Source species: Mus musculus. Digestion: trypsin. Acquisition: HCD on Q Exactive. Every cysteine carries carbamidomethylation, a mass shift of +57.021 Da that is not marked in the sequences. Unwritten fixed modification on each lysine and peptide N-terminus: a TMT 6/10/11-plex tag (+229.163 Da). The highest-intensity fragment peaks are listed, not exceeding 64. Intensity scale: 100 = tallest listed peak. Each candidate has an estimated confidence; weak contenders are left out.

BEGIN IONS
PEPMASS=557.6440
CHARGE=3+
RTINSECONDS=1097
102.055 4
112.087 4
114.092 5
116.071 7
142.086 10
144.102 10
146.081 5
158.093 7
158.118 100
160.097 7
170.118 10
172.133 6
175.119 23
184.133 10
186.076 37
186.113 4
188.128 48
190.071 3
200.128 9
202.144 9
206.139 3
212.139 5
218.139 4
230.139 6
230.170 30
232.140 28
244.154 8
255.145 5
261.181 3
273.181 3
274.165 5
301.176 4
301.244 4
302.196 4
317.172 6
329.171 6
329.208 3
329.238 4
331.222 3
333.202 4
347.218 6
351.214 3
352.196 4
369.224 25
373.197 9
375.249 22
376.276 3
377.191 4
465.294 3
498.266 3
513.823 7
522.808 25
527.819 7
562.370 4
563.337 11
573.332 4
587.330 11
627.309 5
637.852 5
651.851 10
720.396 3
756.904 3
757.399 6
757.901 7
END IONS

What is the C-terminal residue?
Residue: arginine (R).

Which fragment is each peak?
y1 = 175.119, y3 = 369.224, y4 = 498.266, y5 = 627.309, b1 = 329.238, b5 2+ = 465.294, b6 2+ = 522.808, b7 2+ = 587.330, b8 2+ = 651.851, y1-NH3 = 158.093, y2-NH3 = 255.145, y3-H2O = 351.214, y3-NH3 = 352.196, a1 = 301.244, immonium E = 102.055, immonium R-NH3 = 112.087, intact tag = 230.170

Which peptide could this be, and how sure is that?
1. VKGGEDEEPPR (confidence 99%)

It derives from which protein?
Pseudouridylate synthase 1 homolog (Pus1, Q9WU56), residues 65 to 75.

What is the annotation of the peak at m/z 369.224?
The annotation at m/z 369.224 is y3, which stands for the last 3 residues (PPR), charge 1+.